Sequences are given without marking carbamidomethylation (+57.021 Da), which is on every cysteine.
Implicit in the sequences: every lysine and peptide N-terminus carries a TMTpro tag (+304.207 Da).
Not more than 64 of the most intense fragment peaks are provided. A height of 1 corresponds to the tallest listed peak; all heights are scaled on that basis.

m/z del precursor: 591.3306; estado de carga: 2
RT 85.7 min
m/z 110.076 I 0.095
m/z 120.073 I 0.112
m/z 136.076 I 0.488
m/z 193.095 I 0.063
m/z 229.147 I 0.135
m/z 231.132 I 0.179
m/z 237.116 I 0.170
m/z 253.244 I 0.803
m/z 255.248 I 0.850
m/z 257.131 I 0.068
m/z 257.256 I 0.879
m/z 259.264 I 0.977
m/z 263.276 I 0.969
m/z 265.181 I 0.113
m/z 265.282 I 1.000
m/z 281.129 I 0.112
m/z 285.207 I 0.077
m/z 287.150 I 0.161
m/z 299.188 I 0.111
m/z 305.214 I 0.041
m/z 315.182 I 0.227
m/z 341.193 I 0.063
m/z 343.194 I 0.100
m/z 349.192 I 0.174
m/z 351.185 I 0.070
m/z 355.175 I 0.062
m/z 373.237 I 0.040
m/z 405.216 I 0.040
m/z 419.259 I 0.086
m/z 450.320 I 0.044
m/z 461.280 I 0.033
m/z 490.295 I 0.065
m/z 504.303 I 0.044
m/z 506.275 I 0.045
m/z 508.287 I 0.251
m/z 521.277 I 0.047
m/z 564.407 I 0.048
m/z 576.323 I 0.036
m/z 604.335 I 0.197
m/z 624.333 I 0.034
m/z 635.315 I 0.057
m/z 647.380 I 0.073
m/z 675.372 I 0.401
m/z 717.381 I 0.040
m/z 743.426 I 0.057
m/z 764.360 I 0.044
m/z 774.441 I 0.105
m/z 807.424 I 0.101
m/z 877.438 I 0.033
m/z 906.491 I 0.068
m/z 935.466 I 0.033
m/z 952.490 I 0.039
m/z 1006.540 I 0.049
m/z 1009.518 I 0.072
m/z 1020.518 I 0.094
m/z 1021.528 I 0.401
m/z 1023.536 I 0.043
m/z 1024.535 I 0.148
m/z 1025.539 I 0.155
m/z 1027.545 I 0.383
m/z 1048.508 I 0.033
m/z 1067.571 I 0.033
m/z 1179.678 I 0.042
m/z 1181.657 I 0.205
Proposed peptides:
- LEEMVTR (good, 85%)
Molecular formula: C44[13C]7H89N11[15N]2O16S; Precursor mass error: +1.7 ppm; Explained intensity: 5%; Bonds covered: 5 of 6; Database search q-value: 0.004; Precursor neutral mass: 1180.647 Da
Identified fragments:
506.275,y4
635.315,y5
764.360,y6
807.424,b4
906.491,b5
1181.657,prec
305.214,tag ion

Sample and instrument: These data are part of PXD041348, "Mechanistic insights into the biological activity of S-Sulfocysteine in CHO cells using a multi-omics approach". The sample analysed here came from Cricetulus griseus. Sample details: run type: fraction series; strain: CHO-K1 GS; material: cells; extract: tryptic peptides, high pH reversed-phase fraction; fraction: fraction 2. Proteolysis: trypsin. Which instrument? timsTOF Pro.